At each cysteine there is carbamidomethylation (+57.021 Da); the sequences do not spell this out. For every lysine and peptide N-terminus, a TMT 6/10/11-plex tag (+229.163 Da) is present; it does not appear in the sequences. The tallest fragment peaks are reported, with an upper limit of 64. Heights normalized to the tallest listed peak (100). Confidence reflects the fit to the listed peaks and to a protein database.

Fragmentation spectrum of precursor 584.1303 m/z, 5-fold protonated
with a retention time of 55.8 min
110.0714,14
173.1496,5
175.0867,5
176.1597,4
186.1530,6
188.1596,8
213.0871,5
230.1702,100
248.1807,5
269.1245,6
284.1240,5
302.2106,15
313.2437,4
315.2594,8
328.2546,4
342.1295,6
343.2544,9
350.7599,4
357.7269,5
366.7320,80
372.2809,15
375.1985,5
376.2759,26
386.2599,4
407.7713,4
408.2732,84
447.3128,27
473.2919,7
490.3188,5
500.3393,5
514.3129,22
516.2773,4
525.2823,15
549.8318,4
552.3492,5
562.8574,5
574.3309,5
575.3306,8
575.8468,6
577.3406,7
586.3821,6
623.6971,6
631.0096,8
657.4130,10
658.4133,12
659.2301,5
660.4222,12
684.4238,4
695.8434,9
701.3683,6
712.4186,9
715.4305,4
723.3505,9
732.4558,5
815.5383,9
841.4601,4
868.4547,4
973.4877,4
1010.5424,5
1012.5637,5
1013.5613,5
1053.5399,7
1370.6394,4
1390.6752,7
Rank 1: IKDPDAAKPEDW(+15.99)DERAK
Probability: 75%
Other possibilities: another sequence or form, 25%
Peak labels: cleaved tag at 230.1702, b3 2+ at 408.2732, y4 2+ at 366.7320, y2 at 447.3128, y1 at 376.2759, b5 2+ at 514.3129, y6 2+ at 525.2823, y3 2+ at 302.2106, b3 at 815.5383, internal-PDAAK at 712.4186, y9 2+ at 695.8434, b1 at 343.2544, a1 at 315.2594, y9 at 1390.6752, internal-KD at 473.2919, y14 3+ at 701.3683, internal-PED at 342.1295, y3-NH3 at 586.3821, internal-AAK at 500.3393, internal-DP at 213.0871, internal-PDA at 284.1240, internal-PEDW(+15.99)D at 659.2301, y4 at 732.4558, y4-H2O 2+ at 357.7269, b2 2+ at 350.7599, b6 2+ at 549.8318, y6-H2O 2+ at 516.2773, y4-NH3 at 715.4305

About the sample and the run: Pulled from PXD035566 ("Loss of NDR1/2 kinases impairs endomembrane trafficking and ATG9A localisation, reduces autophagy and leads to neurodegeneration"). The sample is from Mus musculus. Sample conditions: strain: C57BL/6J background; material: hippocampus; time: postnatal day 20; extract: total proteome (phospho-enrichment flow-through), high-pH reversed-phase fraction; tmt mix: 5 control and 5 Ndr1/2 double knockout hippocampi; fraction: high-pH fraction 4. The digesting enzyme was trypsin. For these measurements the instrument was Orbitrap Eclipse and fragmentation was done by HCD.